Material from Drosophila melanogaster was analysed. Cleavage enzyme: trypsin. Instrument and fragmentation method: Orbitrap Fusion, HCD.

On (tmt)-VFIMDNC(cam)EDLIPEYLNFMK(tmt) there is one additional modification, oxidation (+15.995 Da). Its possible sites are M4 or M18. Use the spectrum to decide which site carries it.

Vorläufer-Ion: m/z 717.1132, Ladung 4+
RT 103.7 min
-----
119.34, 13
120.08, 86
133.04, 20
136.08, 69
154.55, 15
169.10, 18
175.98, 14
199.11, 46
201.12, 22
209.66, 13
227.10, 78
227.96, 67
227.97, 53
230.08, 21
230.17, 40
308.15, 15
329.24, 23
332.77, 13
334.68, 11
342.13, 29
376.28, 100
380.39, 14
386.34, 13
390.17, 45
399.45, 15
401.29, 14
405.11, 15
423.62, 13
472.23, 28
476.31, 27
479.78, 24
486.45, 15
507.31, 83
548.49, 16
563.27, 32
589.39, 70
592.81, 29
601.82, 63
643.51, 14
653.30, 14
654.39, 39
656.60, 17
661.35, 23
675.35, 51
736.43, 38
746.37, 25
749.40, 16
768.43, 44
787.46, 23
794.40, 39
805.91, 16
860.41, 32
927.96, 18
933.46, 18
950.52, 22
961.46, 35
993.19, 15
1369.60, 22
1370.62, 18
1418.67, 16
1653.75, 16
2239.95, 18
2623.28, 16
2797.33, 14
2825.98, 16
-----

The peptide is (tmt)-VFIM(ox)DNC(cam)EDLIPEYLNFMK(tmt); the site is M4. Supporting ion data: y2 at 507.31, y3 at 654.39 and y4 at 768.43. Fit: M4, not M18.

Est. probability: 0.99
Peak annotations: {"120.08": "imm(F)", "133.04": "imm(C(cam))", "136.08": "imm(Y)", "230.17": "tag ion", "329.24": "b1", "376.28": "y1", "390.17": "internal PEY", "405.11": "internal C(cam)ED", "476.31": "b2", "507.31": "y2", "589.39": "b3", "654.39": "y3", "736.43": "b4", "768.43": "y4", "787.46": "b5-CH4SO", "1369.60": "b9"}